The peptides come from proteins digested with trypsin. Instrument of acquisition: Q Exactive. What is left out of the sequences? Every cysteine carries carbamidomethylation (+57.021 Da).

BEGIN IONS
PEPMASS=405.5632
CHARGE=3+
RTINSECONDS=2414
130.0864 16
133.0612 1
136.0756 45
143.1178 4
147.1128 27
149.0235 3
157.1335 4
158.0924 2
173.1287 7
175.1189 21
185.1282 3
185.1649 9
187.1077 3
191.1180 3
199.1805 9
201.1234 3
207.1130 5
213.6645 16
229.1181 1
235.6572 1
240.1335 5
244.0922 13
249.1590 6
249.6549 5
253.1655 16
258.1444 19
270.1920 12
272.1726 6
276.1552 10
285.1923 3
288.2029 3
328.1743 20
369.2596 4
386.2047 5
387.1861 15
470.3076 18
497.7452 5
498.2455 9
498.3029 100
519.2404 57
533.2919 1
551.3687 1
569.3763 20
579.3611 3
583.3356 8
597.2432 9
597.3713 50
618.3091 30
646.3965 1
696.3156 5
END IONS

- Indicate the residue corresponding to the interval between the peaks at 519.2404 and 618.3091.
  Gap: 99.0687 | Match: valine (V) | Residue mass: 99.0684

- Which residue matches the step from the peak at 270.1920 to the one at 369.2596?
  A residue mass of 99.0684, that of valine (V), matches the observed gap of 99.0676.

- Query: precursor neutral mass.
  First m/z − 1.00728, then × 3: 1213.668 Da.

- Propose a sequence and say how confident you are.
  LRVEVVDQEK
Probability correct: 0.99
Competing matches: none found

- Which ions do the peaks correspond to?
  b4 at 498.3029; y4 at 519.2404; b5 at 597.3713; y5 at 618.3091; y1 at 147.1128; a5 at 569.3763; y2-H2O at 258.1444; a4 at 470.3076; b2-NH3 at 253.1655; y1-NH3 at 130.0864; y3-NH3 at 387.1861; int DQ at 244.0922; b2 at 270.1920; y2 at 276.1552; y3-H2O at 386.2047; b4 2+ at 249.6549; b3 at 369.2596; int VE-CO at 201.1234; b5-H2O at 579.3611; int VE at 229.1181